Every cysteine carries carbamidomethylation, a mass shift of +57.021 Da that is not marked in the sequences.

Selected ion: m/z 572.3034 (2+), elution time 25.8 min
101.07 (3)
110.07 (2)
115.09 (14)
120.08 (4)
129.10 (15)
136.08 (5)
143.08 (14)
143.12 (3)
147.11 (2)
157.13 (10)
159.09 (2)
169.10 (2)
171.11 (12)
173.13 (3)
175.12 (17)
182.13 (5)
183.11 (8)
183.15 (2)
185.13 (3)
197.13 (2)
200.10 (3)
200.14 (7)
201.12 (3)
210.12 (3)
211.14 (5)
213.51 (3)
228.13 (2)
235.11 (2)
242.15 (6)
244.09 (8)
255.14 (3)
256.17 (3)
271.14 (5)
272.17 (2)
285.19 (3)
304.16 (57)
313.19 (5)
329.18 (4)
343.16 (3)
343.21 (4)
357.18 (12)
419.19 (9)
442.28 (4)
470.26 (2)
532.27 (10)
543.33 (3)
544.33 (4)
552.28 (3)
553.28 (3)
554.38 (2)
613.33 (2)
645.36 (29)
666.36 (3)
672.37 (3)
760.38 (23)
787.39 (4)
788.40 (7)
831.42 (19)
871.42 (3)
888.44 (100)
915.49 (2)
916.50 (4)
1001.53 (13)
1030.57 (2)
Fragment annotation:
115.09: a2
143.08: b2
143.12: internal IG-CO
157.13: internal AI-CO
171.11: internal IG
175.12: y1
185.13: internal AI
242.15: internal AIG
244.09: internal GAD
256.17: b3
285.19: a4
304.16: y2
313.19: b4
357.18: internal IGAD
419.19: y3
532.27: y4
645.36: y5
760.38: y6
831.42: y7
871.42: y8-NH3
888.44: y8
1001.53: y9
Best candidate: AAIGADLIDER - 0.99
Monoisotopic mass: 1142.5932 Da
Mass error: -0.8 ppm
Bond coverage: 9 of 10
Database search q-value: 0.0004
Source protein: Elongation factor 3A (YEF3, P16521)
Protein positions: 366-376
Precursor neutral mass: 1142.592 Da

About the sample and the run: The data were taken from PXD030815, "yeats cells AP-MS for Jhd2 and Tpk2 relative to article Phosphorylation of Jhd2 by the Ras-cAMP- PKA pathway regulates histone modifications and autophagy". Sample: Saccharomyces cerevisiae. The study asks how glucose availability, via the Ras-cAMP-PKA pathway, regulates histone H3K4 trimethylation through phosphorylation of the demethylase Jhd2 by the PKA subunit Tpk2. Affinity purification-mass spectrometry of tagged Jhd2 and Tpk2 from yeast was used to find interacting proteins and to map Jhd2 phosphorylation sites (S321, S340). Sample conditions: material: affinity-purified protein complexes from cell lysate; medium: YPD rich medium; time: grown to OD600 1.0; extract: anti-FLAG or IgG bead affinity purification, on-bead trypsin digest. Proteolysis: trypsin. The fragmentation method was HCD, and the measurements were made on Q Exactive HF.